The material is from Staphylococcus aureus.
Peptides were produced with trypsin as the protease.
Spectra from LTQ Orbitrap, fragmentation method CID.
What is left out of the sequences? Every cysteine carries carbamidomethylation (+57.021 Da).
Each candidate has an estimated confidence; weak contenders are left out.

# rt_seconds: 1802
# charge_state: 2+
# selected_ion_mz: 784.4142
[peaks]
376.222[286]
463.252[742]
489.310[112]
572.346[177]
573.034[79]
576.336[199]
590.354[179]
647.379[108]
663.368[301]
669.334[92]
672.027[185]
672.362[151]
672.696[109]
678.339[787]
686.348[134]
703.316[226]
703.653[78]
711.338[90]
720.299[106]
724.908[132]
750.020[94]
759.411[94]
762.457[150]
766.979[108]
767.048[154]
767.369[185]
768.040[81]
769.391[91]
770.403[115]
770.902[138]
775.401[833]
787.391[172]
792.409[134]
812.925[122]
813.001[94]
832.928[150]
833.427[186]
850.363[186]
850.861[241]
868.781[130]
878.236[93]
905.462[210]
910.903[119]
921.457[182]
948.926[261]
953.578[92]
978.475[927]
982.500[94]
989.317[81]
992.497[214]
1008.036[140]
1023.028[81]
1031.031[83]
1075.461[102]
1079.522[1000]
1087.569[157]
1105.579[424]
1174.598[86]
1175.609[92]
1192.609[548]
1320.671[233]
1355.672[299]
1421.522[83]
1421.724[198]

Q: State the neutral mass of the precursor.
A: Taking the proton mass 1.00728 off the m/z and then multiplying by 2 gives 1566.814 Da.

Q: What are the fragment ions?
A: 376.222 b3, 463.252 y4, 489.310 b4, 572.346 b5-H2O, 576.336 y5, 590.354 b5, 647.379 b6, 663.368 y6, 669.334 y12-H2O 2+, 678.339 y12 2+, 792.409 y7, 905.462 b8, 921.457 y8, 978.475 y9, 992.497 b9, 1079.522 y10, 1087.569 b10-H2O, 1105.579 b10, 1174.598 b11-H2O, 1175.609 b11-H2O isotope, 1192.609 b11, 1320.671 b12, 1355.672 y12, 1421.724 b13

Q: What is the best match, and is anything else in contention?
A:
- VLYITGEESLSQTK 0.99

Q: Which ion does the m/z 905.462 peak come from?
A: The ion b8 gives the peak at m/z 905.462; it corresponds to the first 8 residues (VLYITGEE), charge 1+.

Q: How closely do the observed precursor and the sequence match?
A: Error in ppm: -0.2 (calculated m/z 784.4143).

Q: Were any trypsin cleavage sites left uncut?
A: None.